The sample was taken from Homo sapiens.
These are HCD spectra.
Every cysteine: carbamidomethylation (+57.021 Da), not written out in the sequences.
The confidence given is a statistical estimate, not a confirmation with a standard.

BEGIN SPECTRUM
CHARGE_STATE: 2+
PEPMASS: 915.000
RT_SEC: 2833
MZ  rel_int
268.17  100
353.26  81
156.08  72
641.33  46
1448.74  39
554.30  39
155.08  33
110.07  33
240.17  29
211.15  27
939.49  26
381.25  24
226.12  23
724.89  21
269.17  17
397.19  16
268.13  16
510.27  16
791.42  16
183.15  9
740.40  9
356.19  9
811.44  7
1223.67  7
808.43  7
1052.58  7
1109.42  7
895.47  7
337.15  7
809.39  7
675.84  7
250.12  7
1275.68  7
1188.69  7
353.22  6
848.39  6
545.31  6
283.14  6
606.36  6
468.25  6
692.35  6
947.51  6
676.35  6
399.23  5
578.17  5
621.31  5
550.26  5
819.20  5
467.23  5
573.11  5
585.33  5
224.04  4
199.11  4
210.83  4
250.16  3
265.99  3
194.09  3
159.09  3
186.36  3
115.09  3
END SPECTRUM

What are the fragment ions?
- 156.08: y1 +H
- 269.17: y2 +I
- 356.19: y3 +S
- 554.30: y5 +PT
- 641.33: y6 +S
- 740.40: y7 +V
- 811.44: y8 +A
- 939.49: y10 +GA
- 1052.58: y11 +L
- 676.35: y14^2 +QGN
- 1448.74: y15 +P
- 724.89: y15^2
- 211.15: b2 +LP
- 268.17: b3 +G
- 381.25: b4 +I
- 606.36: b6 +PQ
- 1188.69: b13
- 250.16: b3-H2O
- 183.15: a2
- 240.17: a3
- 353.26: a4
- 155.08: int(PG)
- 199.11: int(PT)
- 226.12: int(PQ)
- 283.14: int(PQG)
- 397.19: int(PQGN)
- 399.23: int(PTSI)
- 510.27: int(PQGNL)
- 110.07: imm(H)

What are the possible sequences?
1. LPGIPQGNLGAAVSPTSIH - near certain

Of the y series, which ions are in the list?
y1, y2, y3, y5, y6, y7, y8, y10, y11, y14 and y15.

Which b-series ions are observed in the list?
b2, b3, b4, b6 and b13.

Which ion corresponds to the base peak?
The annotation at m/z 268.17 is b3, which stands for the first 3 residues (LPG), charge 1+.